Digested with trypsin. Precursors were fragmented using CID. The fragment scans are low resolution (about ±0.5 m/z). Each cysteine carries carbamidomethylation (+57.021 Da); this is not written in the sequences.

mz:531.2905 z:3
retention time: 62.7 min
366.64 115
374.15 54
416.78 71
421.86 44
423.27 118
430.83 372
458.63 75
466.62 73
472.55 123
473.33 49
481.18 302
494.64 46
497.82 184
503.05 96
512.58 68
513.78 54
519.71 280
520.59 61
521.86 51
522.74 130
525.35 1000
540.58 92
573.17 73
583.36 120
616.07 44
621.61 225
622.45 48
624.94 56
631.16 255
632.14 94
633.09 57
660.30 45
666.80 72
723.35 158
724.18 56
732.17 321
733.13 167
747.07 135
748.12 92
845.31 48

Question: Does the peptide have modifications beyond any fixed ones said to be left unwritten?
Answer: Modifications to report: none.

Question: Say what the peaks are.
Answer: 631.16 y5, 366.64 y6++, 845.31 y7, 423.27 y7++, 747.07 b6, 374.15 b6++, 430.83 b7++, 481.18 b8++, 666.80 b11++, 503.05 b4-NH3, 616.07 b5-NH3, 723.35 b12++ or y12-H2O++, 732.17 y6 or y12++, 525.35 prec-H2O+++, 632.14 y5 iso1

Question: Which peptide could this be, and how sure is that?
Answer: KFEDLNLTEELLK (confidence 0.98)